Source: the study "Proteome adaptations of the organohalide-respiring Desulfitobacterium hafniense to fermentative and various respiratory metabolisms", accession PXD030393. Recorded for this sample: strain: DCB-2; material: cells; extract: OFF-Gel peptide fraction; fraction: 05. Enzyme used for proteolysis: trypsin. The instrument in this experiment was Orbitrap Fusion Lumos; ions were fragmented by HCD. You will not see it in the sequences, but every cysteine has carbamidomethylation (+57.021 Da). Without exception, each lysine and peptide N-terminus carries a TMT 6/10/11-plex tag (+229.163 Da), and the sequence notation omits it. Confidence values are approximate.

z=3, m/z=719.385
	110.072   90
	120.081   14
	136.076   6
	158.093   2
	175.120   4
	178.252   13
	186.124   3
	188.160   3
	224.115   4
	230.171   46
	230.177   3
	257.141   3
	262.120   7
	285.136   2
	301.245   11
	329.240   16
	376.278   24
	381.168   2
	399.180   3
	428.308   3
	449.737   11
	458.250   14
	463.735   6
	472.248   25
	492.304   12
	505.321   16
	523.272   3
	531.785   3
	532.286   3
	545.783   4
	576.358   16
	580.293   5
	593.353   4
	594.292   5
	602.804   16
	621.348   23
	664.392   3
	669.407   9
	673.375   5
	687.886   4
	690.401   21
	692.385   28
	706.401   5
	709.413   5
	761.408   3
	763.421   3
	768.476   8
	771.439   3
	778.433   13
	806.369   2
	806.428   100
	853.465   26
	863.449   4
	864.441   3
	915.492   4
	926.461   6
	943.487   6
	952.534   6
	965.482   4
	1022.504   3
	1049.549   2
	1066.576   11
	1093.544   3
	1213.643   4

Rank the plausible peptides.
VYEANHFNVYNAEK 99%

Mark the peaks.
{"y1 +K": 376.28, "y2 +E": 505.32, "y3 +A": 576.36, "y4 +N": 690.40, "y5 +Y": 853.47, "y6 +V": 952.53, "y7 +N": 1066.58, "y8 +F": 1213.64, "b1 +V": 329.24, "b2 +Y": 492.30, "b3 +E": 621.35, "b4 +A": 692.39, "b5 +N": 806.43, "b6 +H": 943.49, "b6++": 472.25, "b7++ +F": 545.78, "b8++ +N": 602.80, "y4-NH3": 673.38, "y7-NH3": 1049.55, "b6-NH3": 926.46, "b6-NH3++": 463.74, "b8-NH3++": 594.29, "a1": 301.25, "a3": 593.35, "a4": 664.39, "a5": 778.43, "a6": 915.49, "internal HF-CO": 257.14, "internal FN": 262.12, "internal HF": 285.14, "internal NHF": 399.18, "immonium H": 110.07, "immonium F": 120.08, "immonium Y": 136.08, "cleaved tag": 230.17}

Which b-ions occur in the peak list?
b1, b2, b3, b4, b5, b6, b7 and b8.

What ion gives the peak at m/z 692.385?
The peak at m/z 692.385 is the ion b4, which here means the first 4 residues (VYEA), charge 1+.

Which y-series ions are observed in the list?
y1, y2, y3, y4, y5, y6, y7 and y8.